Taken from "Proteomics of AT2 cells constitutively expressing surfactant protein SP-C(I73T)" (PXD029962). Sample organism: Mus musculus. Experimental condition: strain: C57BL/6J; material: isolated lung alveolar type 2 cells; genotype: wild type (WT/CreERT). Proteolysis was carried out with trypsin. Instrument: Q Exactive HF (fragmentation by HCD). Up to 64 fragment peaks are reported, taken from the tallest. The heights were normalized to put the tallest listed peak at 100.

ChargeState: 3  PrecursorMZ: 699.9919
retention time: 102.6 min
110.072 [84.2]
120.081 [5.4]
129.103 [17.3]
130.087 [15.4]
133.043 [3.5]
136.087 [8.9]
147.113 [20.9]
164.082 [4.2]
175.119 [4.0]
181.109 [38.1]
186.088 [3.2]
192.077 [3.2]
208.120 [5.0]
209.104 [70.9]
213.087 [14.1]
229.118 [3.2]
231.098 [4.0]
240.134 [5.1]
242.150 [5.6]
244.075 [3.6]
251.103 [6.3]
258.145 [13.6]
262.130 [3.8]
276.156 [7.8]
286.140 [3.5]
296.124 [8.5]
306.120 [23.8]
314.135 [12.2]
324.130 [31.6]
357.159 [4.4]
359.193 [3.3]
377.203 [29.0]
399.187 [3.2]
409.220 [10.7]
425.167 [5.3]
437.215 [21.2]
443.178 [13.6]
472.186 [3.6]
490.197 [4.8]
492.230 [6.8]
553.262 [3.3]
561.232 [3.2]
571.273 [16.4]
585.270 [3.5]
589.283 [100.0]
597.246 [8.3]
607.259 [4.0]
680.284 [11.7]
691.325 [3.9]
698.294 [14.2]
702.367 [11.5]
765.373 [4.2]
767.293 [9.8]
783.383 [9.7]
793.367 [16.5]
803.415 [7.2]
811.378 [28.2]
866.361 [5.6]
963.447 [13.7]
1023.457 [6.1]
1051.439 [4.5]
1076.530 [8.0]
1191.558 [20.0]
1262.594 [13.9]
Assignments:
- 175.119: y1
- 607.259: y5
- 767.293: y6
- 866.361: y7
- 1051.439: y9
- 242.150: b3
- 425.167: y7-NH3++
- 120.081: immonium F
- 133.043: immonium C(cam)
Peptide: GALMANFLTQGQVC(cam)C(cam)NGTR, probability 0.90
Mods: carbamidomethylation on C14 and carbamidomethylation on C15
Calculated monoisotopic mass: 2096.9554 Da
Precursor error: -0.7 ppm
Intensity explained: 6%
Bond coverage: 6 of 18
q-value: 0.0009
Protein: 4-trimethylaminobutyraldehyde dehydrogenase (Aldh9a1, Q9JLJ2)
Position in protein: 275-293
Protein's organism: Mus musculus
Order not shown by the fragments: G1-L3, M4-Q10, G11-Q12, C15-T18